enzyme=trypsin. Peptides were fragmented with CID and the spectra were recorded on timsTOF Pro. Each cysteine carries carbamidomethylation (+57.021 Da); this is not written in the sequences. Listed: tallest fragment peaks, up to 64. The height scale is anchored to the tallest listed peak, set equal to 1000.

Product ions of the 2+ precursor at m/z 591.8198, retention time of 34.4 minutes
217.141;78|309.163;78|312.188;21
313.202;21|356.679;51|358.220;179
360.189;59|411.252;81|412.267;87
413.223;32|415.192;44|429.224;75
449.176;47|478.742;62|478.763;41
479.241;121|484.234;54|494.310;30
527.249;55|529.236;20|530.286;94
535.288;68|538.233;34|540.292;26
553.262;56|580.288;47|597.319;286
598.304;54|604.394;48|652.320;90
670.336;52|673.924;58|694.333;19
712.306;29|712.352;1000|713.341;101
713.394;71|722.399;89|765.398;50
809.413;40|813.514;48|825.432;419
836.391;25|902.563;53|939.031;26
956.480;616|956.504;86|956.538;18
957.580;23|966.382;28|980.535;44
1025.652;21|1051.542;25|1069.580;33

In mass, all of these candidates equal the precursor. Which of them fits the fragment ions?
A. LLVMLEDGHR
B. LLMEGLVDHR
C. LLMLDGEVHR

Answer: C

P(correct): 99%
Ions assigned:
m/z 712.352: y6
m/z 956.480: y8
m/z 825.432: y7
m/z 597.319: y5
m/z 358.220: b3
m/z 411.252: y3
m/z 535.288: y9^2
m/z 478.742: y8^2
m/z 356.679: y6^2
m/z 580.288: y5-17
m/z 413.223: y7^2
m/z 540.292: y4
m/z 1051.542: y9-18
m/z 694.333: y6-18